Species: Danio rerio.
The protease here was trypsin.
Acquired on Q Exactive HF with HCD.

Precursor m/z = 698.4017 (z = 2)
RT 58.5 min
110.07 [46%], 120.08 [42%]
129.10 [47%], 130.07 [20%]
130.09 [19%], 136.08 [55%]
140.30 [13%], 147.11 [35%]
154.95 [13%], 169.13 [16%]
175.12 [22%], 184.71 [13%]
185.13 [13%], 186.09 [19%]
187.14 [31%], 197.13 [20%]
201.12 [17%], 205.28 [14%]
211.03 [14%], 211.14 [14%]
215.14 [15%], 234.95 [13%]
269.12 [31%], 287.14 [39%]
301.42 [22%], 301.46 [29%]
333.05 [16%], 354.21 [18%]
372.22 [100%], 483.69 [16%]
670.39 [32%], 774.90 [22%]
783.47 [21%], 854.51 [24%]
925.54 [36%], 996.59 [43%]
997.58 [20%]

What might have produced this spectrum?
1. ANTIAAALGQIPQK (0.99)

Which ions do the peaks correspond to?
147.11 (y1), 372.22 (y3), 670.39 (y6), 783.47 (y7), 854.51 (y8), 996.59 (y10), 186.09 (b2), 287.14 (b3), 129.10 (y1-H2O), 130.09 (y1-NH3), 354.21 (y3-H2O), 269.12 (b3-H2O), 185.13 (int IA), 187.14 (int TI-CO), 197.13 (int TI-H2O), 215.14 (int TI)

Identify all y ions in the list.
y1, y3, y6, y7, y8 and y10.

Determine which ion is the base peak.
m/z 372.22, ion y3, the last 3 residues (PQK), charge 1+.